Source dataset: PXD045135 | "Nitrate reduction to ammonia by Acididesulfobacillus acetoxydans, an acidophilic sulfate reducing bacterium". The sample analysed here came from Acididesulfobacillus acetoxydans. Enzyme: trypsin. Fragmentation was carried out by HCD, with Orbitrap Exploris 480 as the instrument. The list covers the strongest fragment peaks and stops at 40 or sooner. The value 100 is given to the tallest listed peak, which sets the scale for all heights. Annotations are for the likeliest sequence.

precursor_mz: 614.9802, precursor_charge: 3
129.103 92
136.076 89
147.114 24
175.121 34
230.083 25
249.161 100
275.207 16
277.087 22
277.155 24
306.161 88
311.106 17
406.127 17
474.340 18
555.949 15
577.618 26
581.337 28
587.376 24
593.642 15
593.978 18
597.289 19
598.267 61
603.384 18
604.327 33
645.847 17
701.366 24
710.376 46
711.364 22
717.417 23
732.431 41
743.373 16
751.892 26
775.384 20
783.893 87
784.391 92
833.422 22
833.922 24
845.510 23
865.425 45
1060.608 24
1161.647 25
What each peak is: 147.114 is y1, 275.207 is y2, 474.340 is y4, 603.384 is y5, 732.431 is y6, 845.510 is y7, 1060.608 is y10, 1161.647 is y11, 581.337 is y11++, 645.847 is y12++, 710.376 is y13++, 783.893 is y14++, 865.425 is y15++, 277.155 is b2, 129.103 is y1-H2O, 701.366 is y13-H2O++, 751.892 is y14-CH4SO++, 775.384 is y14-NH3++, 833.422 is y15-CH4SO++, 249.161 is a2, 277.087 is internal M[Oxidation]E, 311.106 is internal YM[Oxidation], 406.127 is internal M[Oxidation]EE, 136.076 is Imm-Y, 784.391 is y14++ 13C, 833.922 is y15-CH4SO++ 13C
First choice: IYM[Oxidation]EETGSALEEAKKK, very strong
Molecular formula: C79H131N19O29S
Calculated mass: 1841.9081 Da
Error: +5.8 ppm
Intensity explained: 70%
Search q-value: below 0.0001
Protein: CoB--CoM heterodisulfide reductase iron-sulfur subunit D (DEACI_0461, A0A8S0WE39)
Protein positions: 311-326
Organism: Acididesulfobacillus acetoxydans
Order not fixed by the main ion series: G7-A9, A13-K14